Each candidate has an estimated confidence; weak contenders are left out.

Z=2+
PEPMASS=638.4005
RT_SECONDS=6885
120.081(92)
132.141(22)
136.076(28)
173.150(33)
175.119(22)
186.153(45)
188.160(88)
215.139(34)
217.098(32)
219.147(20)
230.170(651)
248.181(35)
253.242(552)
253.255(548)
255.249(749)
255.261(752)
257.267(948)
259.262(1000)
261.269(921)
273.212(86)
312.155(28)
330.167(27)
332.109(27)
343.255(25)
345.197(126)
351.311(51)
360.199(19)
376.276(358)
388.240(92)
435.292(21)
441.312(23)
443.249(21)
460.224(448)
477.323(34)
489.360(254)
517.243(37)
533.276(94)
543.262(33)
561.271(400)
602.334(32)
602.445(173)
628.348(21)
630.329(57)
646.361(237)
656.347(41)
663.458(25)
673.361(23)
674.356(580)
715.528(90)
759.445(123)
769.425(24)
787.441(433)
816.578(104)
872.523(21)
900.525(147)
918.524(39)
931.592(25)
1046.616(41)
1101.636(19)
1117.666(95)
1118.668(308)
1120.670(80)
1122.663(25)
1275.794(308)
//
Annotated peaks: 230.170 = intact tag | 312.155 = int(DTL-H2O) | 330.167 = int(DTL) | 345.197 = b1 | 376.276 = y1 | 443.249 = int(DTLL) | 460.224 = b2 | 489.360 = y2 | 533.276 = a3 | 543.262 = b3-H2O | 561.271 = b3 | 602.445 = y3 | 646.361 = a4 | 656.347 = b4-H2O | 674.356 = b4 | 715.528 = y4 | 759.445 = a5 | 769.425 = b5-H2O | 787.441 = b5 | 816.578 = y5 | 900.525 = b6 | 1275.794 = parent
Peptide call: [+229.1629]-DDTLLIK[+229.1629], almost certain
PTMs: a TMT 6/10/11-plex tag on the N-terminus and a TMT 6/10/11-plex tag on K7
Precursor error: +1.0 ppm
Matched intensity: 40%
From protein: Chaperonin GroEL (MGAL_10B065034, A0A8B6GSX9)
Species: Mytilus galloprovincialis
Observed mass: 1274.786 Da
Stretches of unproven order: none

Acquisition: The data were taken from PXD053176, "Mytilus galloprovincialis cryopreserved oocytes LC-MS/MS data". This sample is of Mytilus galloprovincialis origin. Recorded for this sample: material: oocytes; multiplexed conditions: seawater control, DMSO 1.5 M, ethylene glycol 1.5 M, each cryoprotectant with flash freezing or monitored slow freezing; fraction: 4. The enzyme used for digestion was trypsin. Acquired on LTQ Orbitrap Elite.